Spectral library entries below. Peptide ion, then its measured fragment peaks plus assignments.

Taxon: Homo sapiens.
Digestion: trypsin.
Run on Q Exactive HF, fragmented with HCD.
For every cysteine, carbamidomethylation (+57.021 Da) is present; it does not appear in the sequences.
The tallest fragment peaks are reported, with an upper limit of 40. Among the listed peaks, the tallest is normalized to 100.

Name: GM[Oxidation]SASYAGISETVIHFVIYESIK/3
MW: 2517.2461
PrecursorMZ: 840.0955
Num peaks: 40
175.119 11
183.150 13
187.144 12
188.038 14
205.065 19 b2
211.144 13
242.150 18 int AGI
272.173 17
274.085 14 b3-H2O
292.096 11 b3
403.230 17
553.828 17
565.336 11
569.292 13
639.338 11 y5
758.449 11
783.428 20
832.946 15 y14++
873.472 10
896.510 26
918.006 15 y16++
918.501 25 y16++ isotope
944.514 17 y17-H2O++
945.517 22
953.519 20 y17++
998.563 17 y8
999.553 10
1001.531 16
1009.605 10
1035.043 9 y18++
1035.552 15 y18++ isotope
1078.574 16 y19++
1104.543 11
1106.648 100
1135.617 32 y9
1224.624 12
1248.707 21 y10
1302.772 53
1448.796 11 y12
1664.901 17 y14
ID confidence: 99%

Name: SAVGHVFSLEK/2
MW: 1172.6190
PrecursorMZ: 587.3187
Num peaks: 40
84.045 26 imm E-H2O
84.081 57 imm K-NH3
86.097 100 imm L/I
102.055 37 imm E
110.072 49 imm H
120.081 23 imm F
129.103 94 y1-H2O
130.086 48 y1-NH3
131.082 56 a2
136.076 22
147.113 91 y1
159.077 69 b2
175.119 18
185.165 17
195.087 22 int GH
213.123 23
258.146 43 b3
276.156 28 y2
294.154 30 int VGH
424.227 24 a5
430.237 47 y7++
452.225 39 b5
458.749 69 y8++
476.269 24 y4
508.283 52 y9++
515.321 36
523.297 17 a6
551.296 33 b6
623.338 70 y5
698.358 17 b7
722.411 68 y6
723.405 18
767.379 19 b8-H2O
770.376 20
785.387 21 b8
859.471 38 y7
898.467 20 b9
916.490 84 y8
1015.549 20 y9
1027.512 19 b10
ID confidence: 99%

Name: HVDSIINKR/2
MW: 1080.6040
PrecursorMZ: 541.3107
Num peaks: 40
84.045 6
84.081 14 imm K-NH3
86.097 23 imm L/I
88.040 4 imm D
110.072 28 imm H
112.087 6 imm R-NH3
129.102 28
130.087 5
136.076 5
147.113 9
158.093 5 y1-NH3
170.093 11
175.119 57 y1
181.060 12
197.129 4
209.140 24 a2
237.135 22 b2
253.165 6
262.086 20
272.172 100
343.235 27
393.126 8
531.768 7
532.258 11
547.231 6
552.269 5
618.265 9
689.304 19
692.353 5
693.349 8
730.457 8 y6
810.352 6
811.359 8
820.344 13
845.483 34 y7
851.375 8
905.422 8
906.430 27
924.433 5
944.549 11 y8
ID confidence: 99%

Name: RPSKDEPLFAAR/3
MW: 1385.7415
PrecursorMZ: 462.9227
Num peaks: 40
102.055 24 imm E
110.072 77
120.081 42 imm F
129.103 100
130.087 31
136.076 28
143.118 59
147.113 38
171.113 25
175.119 74 y1
183.150 46 int PL-CO
201.123 54
211.144 17 int PL
229.120 16
254.161 23 b2
283.656 16 b5-H2O++
292.662 24 b5++
317.194 51 y3
337.705 43 y6++
341.190 24 b3
357.183 22 b6++
358.215 18 int PLF
359.031 33
391.711 17
405.707 26 b7++
425.223 31
429.086 18
433.168 16
445.240 18
448.255 44
455.263 38
469.288 20 b4
503.258 21
577.346 67 y5
582.300 29
584.321 54 b5
674.398 83 y6
685.363 31 a6
713.361 61 b6
754.412 24
ID confidence: 99%

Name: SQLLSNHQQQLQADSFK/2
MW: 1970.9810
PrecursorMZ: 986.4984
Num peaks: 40
147.113 30 y1
175.120 41
216.098 91 b2
272.172 87
294.181 26 y2
329.183 72 b3
381.214 54 y3
496.240 34 y4
567.277 48 y5
695.336 41 y6
780.396 28 b7
802.437 26
808.412 24 y7
822.404 27 y14++
873.484 30
878.939 29 y15++
879.451 29
879.931 39
906.445 52
908.447 26 b8
916.458 36
922.459 28
958.565 34
969.448 45
977.992 100 parent-NH3++
1001.533 34
1036.511 25 b9
1064.527 35 y9
1129.591 28
1164.590 32 b10
1192.595 32 y10
1257.649 25
1277.665 37 b11
1293.604 24
1329.663 36 y11
1330.650 28
1501.723 27
1530.745 49 y13
1531.711 36
1630.766 25
ID confidence: 99%

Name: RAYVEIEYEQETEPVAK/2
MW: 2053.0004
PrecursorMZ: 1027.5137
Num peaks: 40
147.113 12 y1
175.119 13
197.129 12
218.150 37 y2
225.124 13
242.150 48
268.166 20 int PVA
313.188 38
384.225 17
390.210 30
414.271 100 y4
614.297 15
619.317 13 b5
732.372 44
823.937 27
861.445 30 b7
1010.478 14
1012.978 20
1018.998 28 parent-NH3++
1024.512 18 b8
1047.995 13
1048.498 24
1104.528 66
1113.022 20
1153.553 25 b9
1177.548 24
1235.054 33
1281.608 14 b10
1292.079 13
1292.568 51
1349.111 34
1373.627 18
1384.631 35
1410.659 20 b11
1420.149 61
1511.708 14 b12
1612.754 25 a13
1640.748 93 b13
1836.880 15 b15
1908.905 12
ID confidence: 99%